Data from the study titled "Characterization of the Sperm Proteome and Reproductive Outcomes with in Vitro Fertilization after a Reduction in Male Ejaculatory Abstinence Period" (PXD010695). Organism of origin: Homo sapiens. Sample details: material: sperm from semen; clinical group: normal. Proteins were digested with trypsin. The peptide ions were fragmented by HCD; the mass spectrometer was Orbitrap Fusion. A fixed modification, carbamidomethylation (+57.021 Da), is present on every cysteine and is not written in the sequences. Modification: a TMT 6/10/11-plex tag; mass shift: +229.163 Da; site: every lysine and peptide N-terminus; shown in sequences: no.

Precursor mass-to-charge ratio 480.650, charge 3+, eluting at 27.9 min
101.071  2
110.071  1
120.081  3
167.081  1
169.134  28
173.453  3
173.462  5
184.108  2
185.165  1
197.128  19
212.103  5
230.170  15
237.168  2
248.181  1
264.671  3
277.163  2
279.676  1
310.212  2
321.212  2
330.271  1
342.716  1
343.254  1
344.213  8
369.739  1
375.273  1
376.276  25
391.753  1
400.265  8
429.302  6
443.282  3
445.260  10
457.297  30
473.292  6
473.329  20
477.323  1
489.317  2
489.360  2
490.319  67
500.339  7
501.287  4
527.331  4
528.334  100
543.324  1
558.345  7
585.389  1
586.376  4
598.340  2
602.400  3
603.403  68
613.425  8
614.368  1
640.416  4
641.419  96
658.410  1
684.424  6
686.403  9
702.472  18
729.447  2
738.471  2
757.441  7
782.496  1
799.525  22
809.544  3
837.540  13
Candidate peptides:
- NLAIPVINK 0.99
PTMs: only the fixed ones; Calculated mass: 1438.9277 Da; Bonds covered: 8 of 8; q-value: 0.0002; Taxon: Homo sapiens; Observed mass: 1438.928 Da
Fragment matches:
  169.134 PV-CO internal
  197.128 PV internal
  230.170 intact tag
  310.212 IPV internal
  344.213 b(1)+
  376.276 y(1)+
  391.753 y(5)-NH3++
  400.265 y(5)++
  429.302 a(2)+
  457.297 b(2)+
  473.292 y(2)-NH3+
  490.319 y(2)+
  500.339 a(3)+
  528.334 b(3)+
  585.389 y(3)-H2O+
  586.376 y(3)-NH3+
  603.403 y(3)+
  613.425 a(4)+
  641.419 b(4)+
  702.472 y(4)+
  738.471 b(5)+
  782.496 y(5)-NH3+
  799.525 y(5)+
  809.544 a(6)+
  837.540 b(6)+